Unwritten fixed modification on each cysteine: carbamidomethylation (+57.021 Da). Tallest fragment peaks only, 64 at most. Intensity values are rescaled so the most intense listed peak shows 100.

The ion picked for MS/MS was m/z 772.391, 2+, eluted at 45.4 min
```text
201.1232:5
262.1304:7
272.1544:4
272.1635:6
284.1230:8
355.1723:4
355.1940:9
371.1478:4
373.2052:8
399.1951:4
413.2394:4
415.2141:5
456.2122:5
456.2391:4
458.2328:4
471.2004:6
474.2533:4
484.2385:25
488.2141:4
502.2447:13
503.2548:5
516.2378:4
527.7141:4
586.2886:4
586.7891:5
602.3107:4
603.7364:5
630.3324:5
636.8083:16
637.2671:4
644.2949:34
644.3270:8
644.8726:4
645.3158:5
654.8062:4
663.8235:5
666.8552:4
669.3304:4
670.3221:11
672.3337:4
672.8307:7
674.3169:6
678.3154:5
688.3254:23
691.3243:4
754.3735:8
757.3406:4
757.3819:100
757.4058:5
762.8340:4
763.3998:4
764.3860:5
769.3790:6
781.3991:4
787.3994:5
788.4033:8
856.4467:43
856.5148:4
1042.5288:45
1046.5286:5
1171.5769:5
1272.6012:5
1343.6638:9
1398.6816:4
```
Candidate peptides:
- SLATEWVISTGHDK: confident
Modified residues: none
Chemical formula: C68H106N18O23
Theoretical neutral mass: 1542.7678 Da
Backbone bonds with an ion: 9 of 13
Source protein: WD repeat and FYVE domain-containing protein 1 (WDFY1, Q8IWB7)
Protein's organism: Homo sapiens
Neutral mass: 1542.767 Da
Cleavage: one end was not made by the enzyme
Annotation:
ion	m/z
b2	201.1232
b3	272.1635
b4-H2O	355.1940
b4	373.2052
y3	399.1951
internal LATE	415.2141
y4	456.2122
a5	474.2533
b5-H2O	484.2385
internal ATEW	488.2141
b5	502.2447
y10++	586.2886
y11++	636.8083
y6	644.2949
y12-NH3++	663.8235
b6-H2O	670.3221
y12++	672.3337
b6	688.3254
y7	757.3819
prec-H2O++	763.3998
b7-H2O	769.3790
b7	787.3994
y8	856.4467
y9	1042.5288
y10	1171.5769
y11	1272.6012
y12	1343.6638

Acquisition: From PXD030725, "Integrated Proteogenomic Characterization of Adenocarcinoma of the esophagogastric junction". Sampled organism(s): Homo sapiens. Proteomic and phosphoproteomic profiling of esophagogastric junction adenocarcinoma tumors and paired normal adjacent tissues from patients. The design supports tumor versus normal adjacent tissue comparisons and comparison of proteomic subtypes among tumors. Recorded for this sample: material: esophagogastric junction tissue. Digestion enzyme: trypsin. The instrument in this experiment was autoflex.